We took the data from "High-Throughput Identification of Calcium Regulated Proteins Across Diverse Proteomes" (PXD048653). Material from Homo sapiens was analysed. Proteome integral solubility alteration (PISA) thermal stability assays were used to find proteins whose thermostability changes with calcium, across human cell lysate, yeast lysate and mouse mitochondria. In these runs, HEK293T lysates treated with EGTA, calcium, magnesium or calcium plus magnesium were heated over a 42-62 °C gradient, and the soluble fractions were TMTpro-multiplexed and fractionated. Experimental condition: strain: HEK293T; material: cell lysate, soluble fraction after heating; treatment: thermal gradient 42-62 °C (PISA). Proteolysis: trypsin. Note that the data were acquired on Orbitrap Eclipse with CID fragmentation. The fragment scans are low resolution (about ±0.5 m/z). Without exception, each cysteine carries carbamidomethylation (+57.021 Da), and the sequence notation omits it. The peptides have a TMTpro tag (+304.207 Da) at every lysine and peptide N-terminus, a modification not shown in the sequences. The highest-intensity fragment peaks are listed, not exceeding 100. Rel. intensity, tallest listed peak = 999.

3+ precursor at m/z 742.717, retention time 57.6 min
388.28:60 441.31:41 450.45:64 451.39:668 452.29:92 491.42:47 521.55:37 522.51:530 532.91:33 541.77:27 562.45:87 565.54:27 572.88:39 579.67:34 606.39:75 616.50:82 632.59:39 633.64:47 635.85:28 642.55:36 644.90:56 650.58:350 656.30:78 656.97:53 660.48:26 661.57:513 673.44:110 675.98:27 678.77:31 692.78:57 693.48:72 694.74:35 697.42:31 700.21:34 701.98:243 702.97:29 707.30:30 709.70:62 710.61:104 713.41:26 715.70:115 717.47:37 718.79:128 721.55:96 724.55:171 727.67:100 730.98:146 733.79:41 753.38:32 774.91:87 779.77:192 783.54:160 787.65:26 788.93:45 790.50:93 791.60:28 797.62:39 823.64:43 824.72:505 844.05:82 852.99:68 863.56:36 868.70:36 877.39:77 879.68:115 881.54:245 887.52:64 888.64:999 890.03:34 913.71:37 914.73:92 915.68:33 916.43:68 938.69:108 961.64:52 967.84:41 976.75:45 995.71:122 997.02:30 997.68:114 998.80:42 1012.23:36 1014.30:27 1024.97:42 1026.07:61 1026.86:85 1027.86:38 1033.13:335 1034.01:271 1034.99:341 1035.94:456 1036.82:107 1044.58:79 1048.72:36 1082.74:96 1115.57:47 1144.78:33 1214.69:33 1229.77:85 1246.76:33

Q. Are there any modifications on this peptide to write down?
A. Yes, list oxidation on M10 and dioxidation on W11.

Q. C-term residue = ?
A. That is lysine (K).

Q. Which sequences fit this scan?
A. SVAVYGGGSM[Oxidation]W[Dioxidation]EQAK
Chance of being right: 90%
Close rivals: none

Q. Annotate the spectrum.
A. 451.39 is y1, 522.51 is y2, 650.58 is y3, 997.68 is y5, 1144.78 is y6, 616.50 is y7^2, 673.44 is y9^2, 701.98 is y10^2, 783.54 is y11^2, 868.70 is y13^2, 491.42 is b2, 562.45 is b3, 661.57 is b4, 824.72 is b5, 881.54 is b6, 938.69 is b7, 995.71 is b8, 1082.74 is b9, 1229.77 is b10, 724.55 is b11^2, 888.64 is b14^2, 632.59 is y3-H2O, 715.70 is b11-H2O^2, 844.05 is b13-H2O^2, 879.68 is b14-H2O^2, 452.29 is y1+i, 998.80 is y5+i

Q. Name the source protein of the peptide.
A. ATP-dependent RNA helicase DDX42 (DDX42, Q86XP3), residues 357 to 371.

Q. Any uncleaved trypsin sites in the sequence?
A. Count: 0.

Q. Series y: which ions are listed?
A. y1, y2, y3, y5, y6, y7, y9, y10, y11 and y13.

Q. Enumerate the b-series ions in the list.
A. b2, b3, b4, b5, b6, b7, b8, b9, b10, b11 and b14.